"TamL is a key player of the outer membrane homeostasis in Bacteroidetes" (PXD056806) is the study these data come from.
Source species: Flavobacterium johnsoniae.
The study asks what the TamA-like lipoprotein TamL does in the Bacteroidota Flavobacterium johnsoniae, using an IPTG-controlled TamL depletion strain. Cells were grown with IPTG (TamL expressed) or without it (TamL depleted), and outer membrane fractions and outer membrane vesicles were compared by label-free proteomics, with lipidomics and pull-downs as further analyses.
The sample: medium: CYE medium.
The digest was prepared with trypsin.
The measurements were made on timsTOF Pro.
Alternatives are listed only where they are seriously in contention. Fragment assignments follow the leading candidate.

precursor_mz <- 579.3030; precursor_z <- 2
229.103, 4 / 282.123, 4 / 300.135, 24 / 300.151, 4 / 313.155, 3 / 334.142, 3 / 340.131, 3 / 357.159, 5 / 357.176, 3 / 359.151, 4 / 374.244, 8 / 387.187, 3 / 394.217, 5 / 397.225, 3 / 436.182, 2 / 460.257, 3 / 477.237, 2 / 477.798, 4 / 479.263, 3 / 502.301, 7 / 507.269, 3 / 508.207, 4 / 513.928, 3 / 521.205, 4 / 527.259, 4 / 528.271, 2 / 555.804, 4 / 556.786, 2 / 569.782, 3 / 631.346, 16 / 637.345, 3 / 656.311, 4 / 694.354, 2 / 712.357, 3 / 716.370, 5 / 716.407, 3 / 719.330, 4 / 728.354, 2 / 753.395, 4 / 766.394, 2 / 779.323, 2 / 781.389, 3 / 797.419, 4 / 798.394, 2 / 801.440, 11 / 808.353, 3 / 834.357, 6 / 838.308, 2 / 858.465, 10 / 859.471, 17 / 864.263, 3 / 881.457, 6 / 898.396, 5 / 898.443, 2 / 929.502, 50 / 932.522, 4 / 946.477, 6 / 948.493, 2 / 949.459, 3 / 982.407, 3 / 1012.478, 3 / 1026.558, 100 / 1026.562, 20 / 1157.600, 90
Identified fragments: 229.10 -> b2 | 282.12 -> b3-H2O | 300.14 -> b3 | 357.16 -> b4 | 357.18 -> int GGIE | 374.24 -> y3 | 502.30 -> y4 | 527.26 -> b6 | 631.35 -> y5 | 656.31 -> b7 | 801.44 -> y7 | 858.47 -> y8 | 898.40 -> b9 | 929.50 -> y9 | 1026.56 -> y10 | 1157.60 -> prec
Assignment: MPAGGIEQNIK [very high]
PTMs: none; Chemical formula: C49H84N14O16S; Mass error: +0.3 ppm; Observed mass: 1156.591 Da; Residues whose order the peaks leave open: G5-I6, I10-K11